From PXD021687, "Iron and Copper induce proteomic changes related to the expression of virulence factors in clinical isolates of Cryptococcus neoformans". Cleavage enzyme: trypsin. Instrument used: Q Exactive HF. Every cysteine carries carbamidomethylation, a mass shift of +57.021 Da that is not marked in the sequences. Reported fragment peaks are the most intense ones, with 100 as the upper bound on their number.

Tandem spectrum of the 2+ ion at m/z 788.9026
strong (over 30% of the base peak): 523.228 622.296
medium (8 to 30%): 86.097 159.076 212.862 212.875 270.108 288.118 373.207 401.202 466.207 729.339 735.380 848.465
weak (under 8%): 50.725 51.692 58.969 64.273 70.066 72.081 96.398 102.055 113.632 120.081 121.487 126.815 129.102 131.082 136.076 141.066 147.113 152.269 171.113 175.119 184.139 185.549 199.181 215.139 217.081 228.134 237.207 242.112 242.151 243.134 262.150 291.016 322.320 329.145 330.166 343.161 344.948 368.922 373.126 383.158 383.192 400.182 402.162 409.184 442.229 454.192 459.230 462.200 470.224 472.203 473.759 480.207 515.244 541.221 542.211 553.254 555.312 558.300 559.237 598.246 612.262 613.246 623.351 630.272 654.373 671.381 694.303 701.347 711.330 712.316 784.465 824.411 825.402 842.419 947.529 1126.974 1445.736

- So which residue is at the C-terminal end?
  R, arginine.

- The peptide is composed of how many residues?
  Residues: 15.

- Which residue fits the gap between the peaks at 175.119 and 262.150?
  A residue mass of 87.032, that of serine (S), matches the observed gap of 87.031.

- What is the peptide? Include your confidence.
  1) ASEINDVILVGGM[+15.9949]SR 99%

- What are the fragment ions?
  175.119 y(1)
262.150 y(2)
409.184 y(3)
466.207 y(4)
523.228 y(5)
622.296 y(6)
735.380 y(7)
848.465 y(8)
947.529 y(9)
159.076 b(2)
288.118 b(3)
401.202 b(4)
515.244 b(5)
630.272 b(6)
729.339 b(7)
842.419 b(8)
459.230 y(5)-CH4SO
558.300 y(6)-CH4SO
671.381 y(7)-CH4SO
784.465 y(8)-CH4SO
141.066 b(2)-H2O
270.108 b(3)-H2O
383.192 b(4)-H2O
612.262 b(6)-H2O
613.246 b(6)-NH3
711.330 b(7)-H2O
712.316 b(7)-NH3
824.411 b(8)-H2O
825.402 b(8)-NH3
131.082 a(2)
373.207 a(4)
701.347 a(7)
215.139 int EI-CO
217.081 int SE
228.134 int IN
243.134 int EI
329.145 int NDV
330.166 int SEI
343.161 int IND
442.229 int INDV
472.203 int EIND
72.081 immonium V
86.097 immonium L/I
102.055 immonium E

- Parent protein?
  Iron-sulfur cluster biogenesis chaperone, mitochondrial (CNAG_05199, J9VPF5), residues 364 to 378.

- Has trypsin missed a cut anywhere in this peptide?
  The peptide contains none.

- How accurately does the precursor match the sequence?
  The error is -1.3 ppm relative to the theoretical m/z of 788.9036.

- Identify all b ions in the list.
  b2, b3, b4, b5, b6, b7 and b8.